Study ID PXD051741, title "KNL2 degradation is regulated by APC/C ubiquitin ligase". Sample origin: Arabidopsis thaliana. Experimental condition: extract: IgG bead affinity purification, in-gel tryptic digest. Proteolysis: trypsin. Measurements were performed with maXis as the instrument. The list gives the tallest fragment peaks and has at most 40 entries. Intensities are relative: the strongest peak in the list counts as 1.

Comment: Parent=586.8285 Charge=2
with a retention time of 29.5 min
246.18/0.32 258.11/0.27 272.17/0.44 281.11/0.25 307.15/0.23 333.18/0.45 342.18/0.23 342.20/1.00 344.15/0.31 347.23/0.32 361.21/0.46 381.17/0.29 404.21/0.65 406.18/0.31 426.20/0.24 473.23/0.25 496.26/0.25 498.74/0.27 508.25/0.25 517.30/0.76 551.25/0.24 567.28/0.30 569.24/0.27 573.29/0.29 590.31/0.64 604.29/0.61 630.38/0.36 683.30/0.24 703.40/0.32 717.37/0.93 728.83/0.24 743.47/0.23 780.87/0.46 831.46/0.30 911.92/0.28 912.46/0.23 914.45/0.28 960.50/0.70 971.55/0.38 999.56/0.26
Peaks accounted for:
m/z 590.31: y5
m/z 703.40: y6 +L
m/z 831.46: y7 +Q
m/z 960.50: y8 +E
m/z 342.20: b3 +IVE
m/z 573.29: y5-NH3
Likeliest peptide: IVEQLNESLK
ID confidence: confident, 99%
Modified residues: none; Theoretical neutral mass: 1171.6449 Da; Error: -2.1 ppm; Backbone bonds with an ion: 4 of 9; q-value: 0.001; Residues the ladder does not order: I1-V2, N6-K10